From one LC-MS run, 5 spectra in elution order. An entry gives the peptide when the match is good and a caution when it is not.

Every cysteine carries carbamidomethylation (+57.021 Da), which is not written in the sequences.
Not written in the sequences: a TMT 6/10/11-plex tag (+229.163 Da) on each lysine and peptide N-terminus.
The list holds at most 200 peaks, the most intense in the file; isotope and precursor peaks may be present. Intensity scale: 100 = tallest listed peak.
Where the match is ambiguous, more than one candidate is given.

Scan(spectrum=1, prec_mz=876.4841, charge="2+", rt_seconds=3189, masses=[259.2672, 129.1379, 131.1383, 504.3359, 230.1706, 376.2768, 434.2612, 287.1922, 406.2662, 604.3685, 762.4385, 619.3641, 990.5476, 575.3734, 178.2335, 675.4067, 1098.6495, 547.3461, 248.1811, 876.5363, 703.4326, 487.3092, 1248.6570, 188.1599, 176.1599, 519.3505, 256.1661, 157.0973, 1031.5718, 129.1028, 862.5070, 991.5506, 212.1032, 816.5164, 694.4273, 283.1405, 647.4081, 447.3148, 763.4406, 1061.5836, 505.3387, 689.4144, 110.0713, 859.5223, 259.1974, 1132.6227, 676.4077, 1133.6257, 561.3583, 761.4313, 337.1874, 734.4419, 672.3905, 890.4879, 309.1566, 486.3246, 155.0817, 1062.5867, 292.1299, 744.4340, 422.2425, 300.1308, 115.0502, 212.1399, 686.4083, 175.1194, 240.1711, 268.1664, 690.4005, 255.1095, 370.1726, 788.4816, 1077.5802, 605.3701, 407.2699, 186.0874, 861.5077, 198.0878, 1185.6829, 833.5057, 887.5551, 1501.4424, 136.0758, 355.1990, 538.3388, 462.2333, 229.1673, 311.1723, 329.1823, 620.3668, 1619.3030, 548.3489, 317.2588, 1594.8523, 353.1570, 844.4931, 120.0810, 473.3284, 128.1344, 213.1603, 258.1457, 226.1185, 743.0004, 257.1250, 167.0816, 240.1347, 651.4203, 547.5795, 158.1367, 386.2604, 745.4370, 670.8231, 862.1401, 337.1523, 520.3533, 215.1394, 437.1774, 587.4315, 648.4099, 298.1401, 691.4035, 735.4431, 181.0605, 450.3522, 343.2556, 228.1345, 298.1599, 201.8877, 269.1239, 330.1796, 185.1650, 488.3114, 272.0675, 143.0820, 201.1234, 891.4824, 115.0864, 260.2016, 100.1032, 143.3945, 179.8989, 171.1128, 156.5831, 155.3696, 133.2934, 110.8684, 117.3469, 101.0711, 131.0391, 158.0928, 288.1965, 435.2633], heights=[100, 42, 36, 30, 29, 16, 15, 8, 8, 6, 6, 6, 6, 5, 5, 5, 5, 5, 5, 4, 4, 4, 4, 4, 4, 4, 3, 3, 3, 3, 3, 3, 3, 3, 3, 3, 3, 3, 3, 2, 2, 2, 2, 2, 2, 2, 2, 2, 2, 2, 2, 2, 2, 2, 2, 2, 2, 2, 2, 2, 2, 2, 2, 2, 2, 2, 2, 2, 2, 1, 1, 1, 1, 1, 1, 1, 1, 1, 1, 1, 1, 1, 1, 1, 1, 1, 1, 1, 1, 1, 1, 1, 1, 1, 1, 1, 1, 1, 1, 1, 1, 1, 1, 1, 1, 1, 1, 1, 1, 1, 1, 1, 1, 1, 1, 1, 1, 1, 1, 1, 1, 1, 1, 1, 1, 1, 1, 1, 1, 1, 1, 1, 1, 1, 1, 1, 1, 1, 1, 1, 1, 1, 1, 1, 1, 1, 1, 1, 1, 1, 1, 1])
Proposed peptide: GFIGASVEAAN(deam)QK isolated at M+1
Est. probability: 0.90
Bond coverage: 12 of 12
From protein: CTP synthase (pyrG, P13242)
Peaks accounted for:
101.0711,imm(Q)
120.0810,imm(F)
128.1344,tag reporter
129.1379,tag reporter
131.1383,tag reporter
230.1706,intact tag
240.1347,internal ASV-H2O
258.1457,internal ASV
259.1974,a(1)
260.2016,a(1) M+1
287.1922,b(1)
288.1965,b(1) M+1
329.1823,internal IGAS
376.2768,y(1)
406.2662,a(2)
407.2699,a(2) M+1
434.2612,b(2)
435.2633,b(2) M+1
486.3246,y(2)-H2O
487.3092,y(2)-NH3
488.3114,y(2)-NH3 M+1
504.3359,y(2)
505.3387,y(2) M+1
519.3505,a(3)
520.3533,a(3) M+1
547.3461,b(3)
548.3489,b(3) M+1
604.3685,b(4)
605.3701,b(4) M+1
619.3641,y(3)
620.3668,y(3) M+1
647.4081,a(5)
648.4099,a(5) M+1
672.3905,y(4)-H2O
675.4067,b(5)
676.4077,b(5) M+1
690.4005,y(4)
691.4035,y(4) M+1
734.4419,a(6)
735.4431,a(6) M+1
744.4340,b(6)-H2O
745.4370,b(6)-H2O M+1
761.4313,y(5)
762.4385,b(6)
763.4406,b(6) M+1
833.5057,a(7)
861.5077,b(7)
862.5070,b(7) M+1
890.4879,y(6)
990.5476,b(8)
991.5506,b(8) M+1
1061.5836,b(9)
1062.5867,b(9) M+1
1132.6227,b(10)
1133.6257,b(10) M+1

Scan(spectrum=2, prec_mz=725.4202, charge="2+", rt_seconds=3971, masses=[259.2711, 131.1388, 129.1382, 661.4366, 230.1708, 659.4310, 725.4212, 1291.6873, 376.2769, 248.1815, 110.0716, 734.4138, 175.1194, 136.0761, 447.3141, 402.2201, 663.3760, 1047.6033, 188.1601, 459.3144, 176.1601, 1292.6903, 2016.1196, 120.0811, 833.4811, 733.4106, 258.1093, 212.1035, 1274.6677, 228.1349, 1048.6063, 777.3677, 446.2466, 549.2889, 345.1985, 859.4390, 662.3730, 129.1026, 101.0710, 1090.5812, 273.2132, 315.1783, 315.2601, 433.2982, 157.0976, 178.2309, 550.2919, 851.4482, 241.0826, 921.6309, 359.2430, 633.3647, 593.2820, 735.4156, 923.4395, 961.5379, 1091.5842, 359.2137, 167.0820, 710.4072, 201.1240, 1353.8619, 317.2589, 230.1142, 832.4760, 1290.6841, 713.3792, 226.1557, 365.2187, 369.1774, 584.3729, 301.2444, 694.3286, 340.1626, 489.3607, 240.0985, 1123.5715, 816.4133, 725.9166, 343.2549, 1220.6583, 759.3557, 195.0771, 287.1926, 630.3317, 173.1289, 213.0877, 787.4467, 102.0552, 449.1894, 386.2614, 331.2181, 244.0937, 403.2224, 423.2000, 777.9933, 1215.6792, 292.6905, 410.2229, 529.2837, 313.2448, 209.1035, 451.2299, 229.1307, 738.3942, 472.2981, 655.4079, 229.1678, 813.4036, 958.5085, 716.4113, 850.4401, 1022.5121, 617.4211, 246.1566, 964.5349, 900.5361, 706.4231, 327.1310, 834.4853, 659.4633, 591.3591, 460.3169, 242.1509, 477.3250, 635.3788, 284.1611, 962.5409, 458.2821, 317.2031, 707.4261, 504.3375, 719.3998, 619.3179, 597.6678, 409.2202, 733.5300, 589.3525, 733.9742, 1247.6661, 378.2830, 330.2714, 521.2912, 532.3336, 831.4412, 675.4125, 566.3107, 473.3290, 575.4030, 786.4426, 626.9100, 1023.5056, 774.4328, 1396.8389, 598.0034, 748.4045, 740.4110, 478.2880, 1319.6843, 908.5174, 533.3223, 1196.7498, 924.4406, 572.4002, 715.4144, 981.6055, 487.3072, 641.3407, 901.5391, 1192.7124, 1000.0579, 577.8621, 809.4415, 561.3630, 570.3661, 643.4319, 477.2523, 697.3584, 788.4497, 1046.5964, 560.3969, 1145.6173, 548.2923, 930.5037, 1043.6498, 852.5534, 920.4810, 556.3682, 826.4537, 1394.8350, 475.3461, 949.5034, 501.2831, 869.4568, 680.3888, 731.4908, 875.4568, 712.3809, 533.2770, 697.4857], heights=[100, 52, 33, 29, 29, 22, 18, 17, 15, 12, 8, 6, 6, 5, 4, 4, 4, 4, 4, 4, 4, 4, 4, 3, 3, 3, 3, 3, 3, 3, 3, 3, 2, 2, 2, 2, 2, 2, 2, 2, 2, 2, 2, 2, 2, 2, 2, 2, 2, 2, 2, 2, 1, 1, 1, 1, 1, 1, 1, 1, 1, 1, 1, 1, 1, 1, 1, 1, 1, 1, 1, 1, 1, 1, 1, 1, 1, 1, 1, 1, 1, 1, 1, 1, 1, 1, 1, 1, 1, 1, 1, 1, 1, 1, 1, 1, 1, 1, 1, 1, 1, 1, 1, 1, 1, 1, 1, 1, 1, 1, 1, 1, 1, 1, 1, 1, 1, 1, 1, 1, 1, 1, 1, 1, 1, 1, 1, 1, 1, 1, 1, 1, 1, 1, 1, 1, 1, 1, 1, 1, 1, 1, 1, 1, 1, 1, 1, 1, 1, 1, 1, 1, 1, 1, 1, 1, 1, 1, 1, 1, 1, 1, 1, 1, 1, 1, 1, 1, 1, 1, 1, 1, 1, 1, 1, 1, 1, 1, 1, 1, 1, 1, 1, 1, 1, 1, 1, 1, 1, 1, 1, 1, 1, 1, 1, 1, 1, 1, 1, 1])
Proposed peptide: GDFLAVQ(deam)EIAR isolated at M+1
Est. probability: 0.65
Could also be: GDFLAVQEIAR isolated at M+2 - 0.15
Either deamidation, or the instrument picked a heavier isotope.
Peaks accounted for (best match):
102.0552,imm(E)
120.0811,imm(F)
129.1382,tag reporter
131.1388,tag reporter
175.1194,y(1)
229.1307,y(2)-NH3
230.1708,intact tag
246.1566,y(2)
287.1926,b(1)
359.2430,y(3)
402.2201,b(2)
403.2224,b(2) M+1
521.2912,a(3)
549.2889,b(3)
550.2919,b(3) M+1
662.3730,b(4)
663.3760,b(4) M+1
733.4106,b(5)
734.4138,b(5) M+1
735.4156,b(5) M+2
832.4760,b(6)
833.4811,b(6) M+1
834.4853,b(6) M+2
961.5379,b(7)
962.5409,b(7) M+1
1047.6033,y(9)
1048.6063,y(9) M+1
1090.5812,b(8)
1091.5842,b(8) M+1
1274.6677,b(10)

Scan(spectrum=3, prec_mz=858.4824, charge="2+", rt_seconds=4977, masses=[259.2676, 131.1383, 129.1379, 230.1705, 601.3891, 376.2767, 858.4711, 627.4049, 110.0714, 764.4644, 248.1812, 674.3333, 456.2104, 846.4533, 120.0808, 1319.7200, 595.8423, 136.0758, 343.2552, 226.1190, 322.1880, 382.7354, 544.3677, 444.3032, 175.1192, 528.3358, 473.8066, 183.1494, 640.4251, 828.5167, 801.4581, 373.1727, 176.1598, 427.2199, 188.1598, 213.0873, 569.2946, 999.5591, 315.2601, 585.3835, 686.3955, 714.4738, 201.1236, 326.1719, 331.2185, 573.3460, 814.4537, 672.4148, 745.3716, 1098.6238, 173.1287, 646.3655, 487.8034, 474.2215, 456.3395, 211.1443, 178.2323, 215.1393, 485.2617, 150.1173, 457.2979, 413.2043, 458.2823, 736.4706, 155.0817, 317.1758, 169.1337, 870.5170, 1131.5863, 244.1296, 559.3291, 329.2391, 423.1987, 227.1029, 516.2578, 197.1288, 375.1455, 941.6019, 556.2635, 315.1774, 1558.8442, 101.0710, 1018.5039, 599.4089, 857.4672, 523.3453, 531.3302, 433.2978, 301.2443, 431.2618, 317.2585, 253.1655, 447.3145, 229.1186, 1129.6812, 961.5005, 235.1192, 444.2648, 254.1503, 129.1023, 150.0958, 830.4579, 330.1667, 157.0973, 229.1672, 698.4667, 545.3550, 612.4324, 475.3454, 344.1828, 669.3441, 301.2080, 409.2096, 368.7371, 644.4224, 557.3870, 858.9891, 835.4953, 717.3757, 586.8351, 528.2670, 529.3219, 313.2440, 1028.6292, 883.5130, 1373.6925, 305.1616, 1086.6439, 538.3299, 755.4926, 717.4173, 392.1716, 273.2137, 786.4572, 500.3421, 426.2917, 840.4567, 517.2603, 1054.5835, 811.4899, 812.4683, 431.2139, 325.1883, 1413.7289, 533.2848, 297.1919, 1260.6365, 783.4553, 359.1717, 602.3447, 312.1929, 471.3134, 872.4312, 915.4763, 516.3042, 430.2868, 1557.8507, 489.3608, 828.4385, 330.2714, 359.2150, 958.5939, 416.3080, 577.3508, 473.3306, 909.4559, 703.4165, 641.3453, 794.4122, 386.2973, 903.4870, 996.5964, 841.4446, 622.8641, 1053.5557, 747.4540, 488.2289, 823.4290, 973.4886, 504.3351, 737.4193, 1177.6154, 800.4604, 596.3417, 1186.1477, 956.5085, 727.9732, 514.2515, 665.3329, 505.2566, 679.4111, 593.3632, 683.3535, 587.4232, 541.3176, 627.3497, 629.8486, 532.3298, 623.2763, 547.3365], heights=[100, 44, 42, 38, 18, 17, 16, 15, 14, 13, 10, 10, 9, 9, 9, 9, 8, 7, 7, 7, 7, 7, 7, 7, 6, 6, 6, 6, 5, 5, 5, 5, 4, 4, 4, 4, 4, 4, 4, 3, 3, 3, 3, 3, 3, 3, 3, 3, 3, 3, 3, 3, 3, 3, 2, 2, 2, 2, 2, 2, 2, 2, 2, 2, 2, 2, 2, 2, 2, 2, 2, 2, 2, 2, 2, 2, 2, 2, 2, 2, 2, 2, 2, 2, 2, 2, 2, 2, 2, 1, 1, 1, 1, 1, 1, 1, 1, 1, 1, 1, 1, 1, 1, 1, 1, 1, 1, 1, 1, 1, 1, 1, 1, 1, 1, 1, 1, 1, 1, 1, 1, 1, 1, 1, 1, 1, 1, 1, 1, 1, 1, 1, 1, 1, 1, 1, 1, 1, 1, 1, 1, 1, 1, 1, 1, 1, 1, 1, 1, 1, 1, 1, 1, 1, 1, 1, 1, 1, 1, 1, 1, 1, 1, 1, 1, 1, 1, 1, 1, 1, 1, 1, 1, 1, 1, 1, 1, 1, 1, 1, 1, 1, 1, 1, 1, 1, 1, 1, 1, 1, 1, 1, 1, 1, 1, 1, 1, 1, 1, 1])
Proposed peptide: LLELGN(deam)EVIICGR
Est. probability: 0.40
Could also be: LLEIGN(deam)EVIICGR - 0.40
The I/L forms fit the peaks equally well.
Peaks accounted for (best match):
129.1379,tag reporter
131.1383,tag reporter
175.1192,y(1)
230.1705,intact tag
315.2601,a(1)
343.2552,b(1)
375.1455,y(3)-NH3
392.1716,y(3)
456.3395,b(2)
488.2289,y(4)-NH3
505.2566,y(4)
557.3870,a(3)
585.3835,b(3)
698.4667,b(4)
755.4926,b(5)
828.4385,y(7)-H2O
846.4533,y(7)
870.5170,b(6)
999.5591,b(7)
1018.5039,y(9)
1098.6238,b(8)
1131.5863,y(10)
1260.6365,y(11)

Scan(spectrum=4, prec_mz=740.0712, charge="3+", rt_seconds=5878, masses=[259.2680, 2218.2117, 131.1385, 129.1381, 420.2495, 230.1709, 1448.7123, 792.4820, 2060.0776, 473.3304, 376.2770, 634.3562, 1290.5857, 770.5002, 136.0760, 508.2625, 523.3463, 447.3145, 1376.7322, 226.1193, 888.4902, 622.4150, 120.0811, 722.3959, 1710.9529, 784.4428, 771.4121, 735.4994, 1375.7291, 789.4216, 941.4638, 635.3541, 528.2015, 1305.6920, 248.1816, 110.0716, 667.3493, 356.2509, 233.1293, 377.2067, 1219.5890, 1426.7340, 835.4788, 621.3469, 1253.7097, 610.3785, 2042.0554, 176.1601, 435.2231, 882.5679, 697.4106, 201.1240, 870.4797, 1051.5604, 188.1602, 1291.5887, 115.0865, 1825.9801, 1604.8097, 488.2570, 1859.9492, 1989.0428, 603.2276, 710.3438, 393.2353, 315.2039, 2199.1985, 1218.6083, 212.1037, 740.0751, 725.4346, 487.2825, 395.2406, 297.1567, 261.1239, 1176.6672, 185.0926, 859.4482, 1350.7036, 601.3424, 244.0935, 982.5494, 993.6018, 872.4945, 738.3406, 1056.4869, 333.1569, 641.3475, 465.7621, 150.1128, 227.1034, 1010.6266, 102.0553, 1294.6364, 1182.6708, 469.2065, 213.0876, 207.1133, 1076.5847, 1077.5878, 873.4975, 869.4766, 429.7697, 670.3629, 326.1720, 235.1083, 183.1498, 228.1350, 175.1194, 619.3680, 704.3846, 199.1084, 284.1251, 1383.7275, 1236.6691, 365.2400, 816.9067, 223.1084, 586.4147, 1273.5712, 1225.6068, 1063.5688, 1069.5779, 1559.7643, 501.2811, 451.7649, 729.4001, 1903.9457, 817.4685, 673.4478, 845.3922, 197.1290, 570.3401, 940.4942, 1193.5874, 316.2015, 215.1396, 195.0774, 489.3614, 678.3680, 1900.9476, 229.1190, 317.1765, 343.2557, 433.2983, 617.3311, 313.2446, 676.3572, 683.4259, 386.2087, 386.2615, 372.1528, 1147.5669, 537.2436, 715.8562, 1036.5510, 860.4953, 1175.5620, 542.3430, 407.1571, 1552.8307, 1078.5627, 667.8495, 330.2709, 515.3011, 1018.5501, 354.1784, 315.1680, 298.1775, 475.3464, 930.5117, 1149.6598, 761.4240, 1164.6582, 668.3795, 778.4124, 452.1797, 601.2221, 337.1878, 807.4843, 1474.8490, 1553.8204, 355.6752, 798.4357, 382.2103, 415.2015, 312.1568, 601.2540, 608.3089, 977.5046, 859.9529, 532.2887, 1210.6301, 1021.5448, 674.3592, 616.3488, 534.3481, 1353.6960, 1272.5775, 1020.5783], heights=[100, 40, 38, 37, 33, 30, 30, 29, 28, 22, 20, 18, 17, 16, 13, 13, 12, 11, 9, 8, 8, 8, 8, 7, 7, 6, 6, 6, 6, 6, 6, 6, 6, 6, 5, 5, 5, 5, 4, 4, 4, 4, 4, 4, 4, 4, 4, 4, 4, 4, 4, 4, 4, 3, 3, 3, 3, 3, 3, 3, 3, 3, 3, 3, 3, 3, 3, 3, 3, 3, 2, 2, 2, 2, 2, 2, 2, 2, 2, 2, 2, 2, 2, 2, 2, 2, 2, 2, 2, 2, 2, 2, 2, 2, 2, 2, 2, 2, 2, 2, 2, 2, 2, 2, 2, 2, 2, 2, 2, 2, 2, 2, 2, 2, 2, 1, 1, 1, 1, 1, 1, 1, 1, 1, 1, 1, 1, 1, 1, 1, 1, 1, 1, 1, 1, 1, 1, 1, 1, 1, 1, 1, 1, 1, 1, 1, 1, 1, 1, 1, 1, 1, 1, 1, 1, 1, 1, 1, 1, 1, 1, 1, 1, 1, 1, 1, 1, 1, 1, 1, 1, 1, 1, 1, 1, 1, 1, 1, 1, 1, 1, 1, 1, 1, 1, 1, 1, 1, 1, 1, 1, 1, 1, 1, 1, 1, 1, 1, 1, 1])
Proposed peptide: YDLTIFSIEDPSLPK + a sodium ion in place of a proton (+21.982 Da) (site open)
Est. probability: 0.90
From protein: Putative glycosyltransferase YtcC (ytcC, O34413)
Peaks accounted for:
120.0811,imm(F)
129.1381,tag reporter
131.1385,tag reporter
136.0760,imm(Y)
230.1709,intact tag
298.1775,internal PSL
365.2400,a(1)
376.2770,y(1)
393.2353,b(1)
473.3304,y(2)
508.2625,b(2)
586.4147,y(3)
621.3469,b(3)
673.4478,y(4)
704.3846,b(4)-H2O
722.3959,b(4)
740.0751,precursor+++
770.5002,y(5)
807.4843,a(5)
817.4685,b(5)-H2O
835.4788,b(5)
982.5494,b(6)
1018.5501,y(7)-H2O
1036.5510,y(7)
1051.5604,b(7)-H2O
1069.5779,b(7)
1164.6582,b(8)-H2O
1182.6708,b(8)
1236.6691,y(9)
1383.7275,y(10)
1448.7123,b(10)
1710.9529,y(13)
1825.9801,y(14)
2218.2117,precursor

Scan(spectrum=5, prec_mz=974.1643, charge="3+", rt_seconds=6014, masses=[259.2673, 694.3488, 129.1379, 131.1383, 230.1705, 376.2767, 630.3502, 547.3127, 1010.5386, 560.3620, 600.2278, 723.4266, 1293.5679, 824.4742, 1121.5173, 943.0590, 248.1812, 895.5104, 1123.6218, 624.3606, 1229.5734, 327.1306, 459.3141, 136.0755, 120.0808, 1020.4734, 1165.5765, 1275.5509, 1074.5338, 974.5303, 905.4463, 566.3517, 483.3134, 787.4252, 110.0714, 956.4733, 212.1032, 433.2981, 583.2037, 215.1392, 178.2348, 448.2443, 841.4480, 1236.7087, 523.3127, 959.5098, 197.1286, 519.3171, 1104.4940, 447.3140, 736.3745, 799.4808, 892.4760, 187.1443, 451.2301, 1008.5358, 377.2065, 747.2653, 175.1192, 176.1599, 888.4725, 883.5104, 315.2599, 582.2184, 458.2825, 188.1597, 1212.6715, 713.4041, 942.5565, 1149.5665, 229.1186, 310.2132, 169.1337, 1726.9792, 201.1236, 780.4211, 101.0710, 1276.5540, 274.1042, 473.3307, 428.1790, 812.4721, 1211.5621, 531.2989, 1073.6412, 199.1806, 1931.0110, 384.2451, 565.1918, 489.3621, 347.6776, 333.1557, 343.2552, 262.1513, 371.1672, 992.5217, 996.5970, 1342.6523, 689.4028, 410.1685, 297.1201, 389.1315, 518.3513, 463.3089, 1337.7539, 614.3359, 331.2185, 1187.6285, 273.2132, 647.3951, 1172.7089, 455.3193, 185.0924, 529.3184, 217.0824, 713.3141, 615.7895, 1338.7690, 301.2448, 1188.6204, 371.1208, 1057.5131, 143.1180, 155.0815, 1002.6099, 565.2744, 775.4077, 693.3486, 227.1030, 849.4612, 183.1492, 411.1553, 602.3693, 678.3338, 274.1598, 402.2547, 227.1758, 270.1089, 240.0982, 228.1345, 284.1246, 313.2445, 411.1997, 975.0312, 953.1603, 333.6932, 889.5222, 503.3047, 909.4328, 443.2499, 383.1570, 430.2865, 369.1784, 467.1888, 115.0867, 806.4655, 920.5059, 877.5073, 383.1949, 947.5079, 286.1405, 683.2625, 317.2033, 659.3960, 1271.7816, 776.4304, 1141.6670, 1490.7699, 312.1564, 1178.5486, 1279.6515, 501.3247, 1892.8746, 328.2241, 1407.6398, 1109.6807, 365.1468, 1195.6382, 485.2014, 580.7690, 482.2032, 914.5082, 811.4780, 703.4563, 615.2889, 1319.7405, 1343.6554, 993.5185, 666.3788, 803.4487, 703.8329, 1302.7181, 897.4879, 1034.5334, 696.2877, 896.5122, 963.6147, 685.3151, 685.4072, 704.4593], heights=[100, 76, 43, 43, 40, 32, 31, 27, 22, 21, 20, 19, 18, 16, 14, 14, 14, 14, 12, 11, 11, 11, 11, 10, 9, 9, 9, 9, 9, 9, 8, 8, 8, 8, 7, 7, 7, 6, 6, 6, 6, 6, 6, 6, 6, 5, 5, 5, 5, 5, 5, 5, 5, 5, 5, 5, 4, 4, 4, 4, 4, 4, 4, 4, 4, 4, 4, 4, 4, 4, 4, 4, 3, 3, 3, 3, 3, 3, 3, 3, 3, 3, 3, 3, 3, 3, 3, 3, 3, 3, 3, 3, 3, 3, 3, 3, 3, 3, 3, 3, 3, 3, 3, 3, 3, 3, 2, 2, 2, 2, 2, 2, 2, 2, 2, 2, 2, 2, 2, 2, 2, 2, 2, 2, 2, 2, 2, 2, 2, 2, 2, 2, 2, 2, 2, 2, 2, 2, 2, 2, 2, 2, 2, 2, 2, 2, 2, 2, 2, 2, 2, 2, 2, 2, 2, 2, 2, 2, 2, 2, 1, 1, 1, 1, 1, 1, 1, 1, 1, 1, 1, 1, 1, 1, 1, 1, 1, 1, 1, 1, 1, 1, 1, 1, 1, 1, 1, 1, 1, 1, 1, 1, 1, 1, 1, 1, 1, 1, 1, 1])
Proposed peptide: M(diox)AVMPNDTGDLLTLLDATYTM(ox)K
Est. probability: 0.50
Could also be: MAVM(diox)PNDTGDLLTLLDATYTM(ox)K - 0.40
The site of the modification is ambiguous.
From protein: 3-dehydroquinate dehydratase (aroD, P35146)
Peaks accounted for (best match):
129.1379,tag reporter
131.1383,tag reporter
136.0755,imm(Y)
230.1705,intact tag
274.1042,internal DTG
286.1405,internal GDL
310.2132,internal LLT-H2O
327.1306,internal PND
328.2241,internal LLT
376.2767,y(1)
389.1315,internal DTGD
428.1790,internal PNDT
443.2499,internal DLLT
459.3141,y(2)-CH4SO
485.2014,internal PNDTG
523.3127,y(2)
560.3620,y(3)-CH4SO
600.2278,internal PNDTGD
624.3606,y(3)
694.3488,b(4)
723.4266,y(4)-CH4SO
787.4252,y(4)
824.4742,y(5)-CH4SO
888.4725,y(5)
895.5104,y(6)-CH4SO
896.5122,y(6)-CH4SO M+1
905.4463,b(6)
959.5098,y(6)
1008.5358,y(16)++
1010.5386,y(7)-CH4SO
1020.4734,b(7)
1057.5131,y(7)-NH3
1074.5338,y(7)
1104.4940,b(8)-NH3
1121.5173,b(8)
1123.6218,y(8)-CH4SO
1178.5486,b(9)
1187.6285,y(8)
1236.7087,y(9)-CH4SO
1275.5509,b(10)-H2O
1276.5540,b(10)-H2O M+1
1293.5679,b(10)
1337.7539,y(10)-CH4SO

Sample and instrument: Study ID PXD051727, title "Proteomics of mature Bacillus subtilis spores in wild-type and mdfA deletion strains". The sample material stems from Bacillus subtilis PY79. The sample: strain: PY79; material: mature spores; extract: high pH reversed-phase peptide fraction; fraction: 4. The proteins underwent trypsin digestion. Acquisition instrument: Orbitrap Fusion.